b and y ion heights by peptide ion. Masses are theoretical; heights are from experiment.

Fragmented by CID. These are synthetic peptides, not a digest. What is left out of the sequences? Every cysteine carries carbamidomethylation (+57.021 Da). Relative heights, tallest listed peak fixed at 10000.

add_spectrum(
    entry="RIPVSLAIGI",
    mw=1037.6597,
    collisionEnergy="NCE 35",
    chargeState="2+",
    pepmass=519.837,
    moz=np.array([907.572,882.566,850.551,769.482,737.467,672.429,666.430,573.361,553.346,486.329,466.314,454.290,425.779,373.245,369.237,367.245,333.719,302.207,277.176,270.192,189.123]),
    h=np.array([1213,8,4072,532,4966,10,850,265,168,213,465,8374,10000,533,2698,49,215,1351,13,352,1284]),
    ion=["b9","y9","b8","y8","b7","y7","b6","y6","b5","y5","b4","b9²⁺","b8²⁺","y4","b7²⁺","b3","b6²⁺","y3","b5²⁺","b2","y2"]
)

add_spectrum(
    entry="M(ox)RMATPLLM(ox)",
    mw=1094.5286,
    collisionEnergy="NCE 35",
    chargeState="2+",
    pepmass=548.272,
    moz=np.array([948.501,930.490,817.406,792.399,704.322,661.359,607.269,590.322,506.221,489.274,465.749,435.184,409.207,392.221,352.665,304.144,304.138,279.137,166.053]),
    h=np.array([25,8027,4419,172,51,133,9351,1478,1750,10000,3496,261,604,174,96,174,174,3013,1688]),
    ion=["y8","b8","b7","y7","b6","y6","b5","y5","b4","y4","b8²⁺","b3","b7²⁺","y3","b6²⁺","b2","b5²⁺","y2","y1"]
)

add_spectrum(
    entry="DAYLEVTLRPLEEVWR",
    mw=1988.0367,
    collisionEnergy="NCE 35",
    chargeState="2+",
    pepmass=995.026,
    moz=np.array([1814.932,1802.980,1639.917,1628.853,1529.785,1526.833,1400.742,1397.790,1298.722,1271.699,1197.674,1158.615,1084.590,1061.563,928.489,907.970,905.461,901.994,831.436,820.462,814.930,792.377,765.396,763.920,718.352,699.399,691.330,649.864,636.353,599.341,592.261,589.309,542.799,531.285,463.219,460.267,361.198,350.135]),
    h=np.array([1998,6,56,1779,3315,74,4321,178,441,534,196,65,377,3782,10000,393,253,1616,534,548,92,399,225,457,439,7202,454,607,207,379,772,4070,351,83,404,2686,377,743]),
    ion=["b15","y14","y13","b14","b13","y12","b12","y11","y10","b11","y9","b10","y8","b9","y7","b15²⁺","b8","y14²⁺","y6","y13²⁺","b14²⁺","b7","b13²⁺","y12²⁺","y5","y11²⁺","b6","y10²⁺","b11²⁺","y9²⁺","b5","y4","y8²⁺","b9²⁺","b4","y3","y2","b3"]
)

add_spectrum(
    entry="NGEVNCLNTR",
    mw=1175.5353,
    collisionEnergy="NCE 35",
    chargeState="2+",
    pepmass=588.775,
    moz=np.array([1062.500,1005.478,1002.431,901.383,876.436,787.340,777.367,674.256,663.324,531.753,514.226,503.294,503.243,438.721,400.183,390.210,389.187,332.166,301.114,276.167,175.119,172.072]),
    h=np.array([56,464,255,487,7466,1415,10000,966,2198,1057,1620,1710,1710,522,3750,1777,222,92,5400,473,422,812]),
    ion=["y9","y8","b9","b8","y7","b7","y6","b6","y5","y9²⁺","b5","y4","y8²⁺","y7²⁺","b4","y3","y6²⁺","y5²⁺","b3","y2","y1","b2"]
)

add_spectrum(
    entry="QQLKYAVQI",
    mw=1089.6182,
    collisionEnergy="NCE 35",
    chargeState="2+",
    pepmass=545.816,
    moz=np.array([962.567,959.531,834.508,831.472,732.404,721.424,661.367,593.329,498.303,480.269,430.266,416.240,370.208,366.706,361.216,359.229,331.187,260.160,257.124]),
    h=np.array([11,528,2432,3911,747,2112,152,2573,292,10000,1162,882,677,148,48,1897,762,5200,676]),
    ion=["y8","b8","y7","b7","b6","y6","b5","y5","b4","b8²⁺","y4","b7²⁺","b3","b6²⁺","y6²⁺","y3","b5²⁺","y2","b2"]
)

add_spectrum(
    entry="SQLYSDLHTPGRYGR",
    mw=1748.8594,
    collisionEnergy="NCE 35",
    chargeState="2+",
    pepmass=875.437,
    moz=np.array([1575.755,1534.776,1518.734,1421.692,1355.670,1258.629,1199.569,1171.597,1142.548,1056.570,1045.495,944.447,943.486,831.921,807.388,806.427,788.381,767.892,711.350,705.379,694.304,678.339,608.326,600.288,586.302,579.277,551.305,528.789,523.251,492.245,472.727,472.246,403.717,395.204,329.182]),
    h=np.array([607,36,139,100,378,169,178,126,79,2729,2252,1462,667,116,805,1416,693,1039,677,2556,829,122,161,86,383,139,199,10000,15,368,361,361,153,444,682]),
    ion=["b14","y13","b13","y12","b12","y11","b11","y10","b10","y9","b9","b8","y8","y14²⁺","b7","y7","b14²⁺","y13²⁺","y12²⁺","y6","b6","b12²⁺","y5","b11²⁺","y10²⁺","b5","y4","y9²⁺","b9²⁺","b4","b8²⁺","y8²⁺","y7²⁺","y3","b3"]
)

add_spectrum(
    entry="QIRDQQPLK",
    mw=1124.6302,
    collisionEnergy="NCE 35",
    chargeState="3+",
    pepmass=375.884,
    moz=np.array([866.448,769.395,728.394,641.337,613.367,513.278,499.293,490.270,485.308,442.751,433.728,398.251,385.201,364.701,357.250,321.172,307.187,260.197,257.143,243.158,242.150,199.629,179.128,147.113]),
    h=np.array([21,95,19,760,667,984,1292,1895,1055,2893,574,87,309,5830,10000,4043,292,233,271,204,249,89,976,1508]),
    ion=["b7","b6","y6","b5","y5","b4","y8²⁺","b8²⁺","y4","y7²⁺","b7²⁺","b3","b6²⁺","y6²⁺","y3","b5²⁺","y5²⁺","y2","b4²⁺","y4²⁺","b2","b3²⁺","y3²⁺","y1"]
)

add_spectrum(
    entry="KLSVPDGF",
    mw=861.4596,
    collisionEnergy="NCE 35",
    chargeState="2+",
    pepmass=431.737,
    moz=np.array([734.372,697.388,640.366,621.288,534.256,525.340,435.187,428.287,349.198,338.135,329.218,263.173,242.186,223.108,166.086]),
    h=np.array([83,6206,3298,1565,1768,980,10000,296,469,945,1655,46,4719,2021,3018]),
    ion=["y7","b7","b6","y6","y5","b5","y4","b4","b7²⁺","y3","b3","b5²⁺","b2","y2","y1"]
)

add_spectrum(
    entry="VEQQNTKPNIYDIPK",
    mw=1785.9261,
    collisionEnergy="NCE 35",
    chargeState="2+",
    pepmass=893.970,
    moz=np.array([1640.828,1558.822,1543.775,1430.764,1430.691,1315.664,1302.705,1188.662,1152.601,1087.615,1039.517,959.520,925.474,862.467,844.436,828.421,820.918,779.915,772.391,748.424,715.886,715.849,700.326,658.336,651.856,635.340,599.278,576.804,544.311,520.262,485.235,480.263,472.277,463.241,357.250,357.177]),
    h=np.array([8,40,7017,4797,4797,891,1531,1703,1091,2214,253,10000,195,516,2043,1141,124,3628,1409,403,2490,2490,1389,84,148,1664,649,182,53,70,511,50,690,23,2362,2362]),
    ion=["b14","y13","b13","y12","b12","b11","y11","y10","b10","y9","b9","y8","b8","y7","y14²⁺","b7","b14²⁺","y13²⁺","b13²⁺","y6","y12²⁺","b12²⁺","b6","b11²⁺","y11²⁺","y5","b5","b10²⁺","y9²⁺","b9²⁺","b4","y8²⁺","y4","b8²⁺","y3","b3"]
)

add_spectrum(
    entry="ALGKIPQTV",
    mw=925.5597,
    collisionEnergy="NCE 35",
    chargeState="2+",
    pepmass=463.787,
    moz=np.array([855.530,809.488,742.446,708.440,685.424,580.382,557.329,483.329,444.245,428.269,405.248,371.727,370.245,354.724,347.193,343.216,242.168,242.150,219.134,185.128]),
    h=np.array([50,988,10000,2590,189,170,1278,3188,3149,773,7397,476,1218,536,215,38,114,114,1407,2759]),
    ion=["y8","b8","y7","b7","y6","b6","y5","b5","y4","y8²⁺","b8²⁺","y7²⁺","b4","b7²⁺","y3","y6²⁺","b5²⁺","b3","y2","b2"]
)

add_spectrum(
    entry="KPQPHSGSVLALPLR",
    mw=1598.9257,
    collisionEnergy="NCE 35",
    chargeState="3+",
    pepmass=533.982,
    moz=np.array([1246.727,1215.684,1102.600,1031.563,1012.615,925.583,918.479,868.561,819.411,781.529,736.423,732.379,713.414,687.896,682.461,675.357,656.872,623.867,608.346,588.325,575.341,569.377,551.804,516.285,498.340,463.295,459.743,451.266,434.784,410.209,391.268,385.256,366.693,354.214,341.734,338.182,294.666,288.203,285.192,249.674,226.155,226.137,193.132,175.119]),
    h=np.array([27,4,43,34,74,227,548,209,275,385,869,168,160,104,4346,67,118,452,4661,504,146,7324,4089,10000,4404,98,4819,4707,35,1239,117,4409,557,154,307,399,251,52,50,109,187,187,105,160]),
    ion=["y12","b12","b11","b10","y10","y9","b9","y8","b8","y7","y14²⁺","b7","b14²⁺","y13²⁺","y6","b6","b13²⁺","y12²⁺","b12²⁺","b5","y11²⁺","y5","b11²⁺","b10²⁺","y4","y9²⁺","b9²⁺","b4","y8²⁺","b8²⁺","y7²⁺","y3","b7²⁺","b3","y6²⁺","b6²⁺","b5²⁺","y2","y5²⁺","y4²⁺","b2","b4²⁺","y3²⁺","y1"]
)

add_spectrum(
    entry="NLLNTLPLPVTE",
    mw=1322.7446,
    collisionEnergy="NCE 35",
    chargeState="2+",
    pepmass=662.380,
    moz=np.array([1209.709,1176.699,1096.625,1075.651,983.541,976.583,879.530,869.498,768.450,766.446,669.393,655.366,558.313,556.309,455.261,445.229,348.177,341.218,249.108,228.134]),
    h=np.array([44,592,259,3164,1298,129,6733,1236,4333,215,1967,10000,312,3977,901,9282,39,701,1438,173]),
    ion=["y11","b11","y10","b10","y9","b9","b8","y8","y7","b7","b6","y6","y5","b5","b4","y4","y3","b3","y2","b2"]
)

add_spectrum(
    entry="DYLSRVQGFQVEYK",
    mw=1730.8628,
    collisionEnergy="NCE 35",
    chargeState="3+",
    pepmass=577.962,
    moz=np.array([1293.659,1194.590,1097.563,1066.532,998.494,919.463,870.436,862.442,813.414,808.925,793.386,734.383,727.394,711.854,670.852,666.346,647.333,635.315,627.336,597.799,549.285,538.287,533.769,499.751,479.214,460.235,439.219,435.721,431.725,407.211,392.182,367.695,318.161,310.176,279.098,269.647,220.113]),
    h=np.array([1,3,24,14,93,41,517,78,146,36,163,171,10000,200,4561,283,84,184,374,99,450,299,462,161,120,112,110,101,253,113,407,74,72,142,1208,25,3]),
    ion=["b11","b10","y9","b9","y8","b8","y7","b7","y6","y13²⁺","b13²⁺","b6","y12²⁺","b12²⁺","y11²⁺","y5","b11²⁺","b5","y10²⁺","b10²⁺","y9²⁺","y4","b9²⁺","y8²⁺","b4","b8²⁺","y3","y7²⁺","b7²⁺","y6²⁺","b3","b6²⁺","b5²⁺","y2","b2","y4²⁺","y3²⁺"]
)

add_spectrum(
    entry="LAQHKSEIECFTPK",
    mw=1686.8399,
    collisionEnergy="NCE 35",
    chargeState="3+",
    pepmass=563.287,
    moz=np.array([1343.641,1238.609,1196.573,1110.514,1036.542,1023.482,907.500,894.439,794.416,787.885,781.355,771.375,752.367,722.848,688.337,672.324,665.373,652.312,619.808,578.341,518.775,512.244,492.282,454.253,450.246,447.723,397.711,391.181,345.213,333.190,313.187,244.166,185.128,173.110]),
    h=np.array([79,82,78,900,116,391,1163,1205,1332,2416,4937,1927,7783,3203,10000,3088,1025,3938,2236,641,5117,1838,1958,4126,2018,1918,1256,1067,1233,561,544,2483,1438,284]),
    ion=["b11","y10","b10","y9","b9","y8","b8","y7","b7","y13²⁺","y6","b13²⁺","y12²⁺","b12²⁺","y11²⁺","b11²⁺","b6","y5","y10²⁺","b5","b9²⁺","y8²⁺","y4","b8²⁺","b4","y7²⁺","b7²⁺","y6²⁺","y3","b6²⁺","b3","y2","b2","y3²⁺"]
)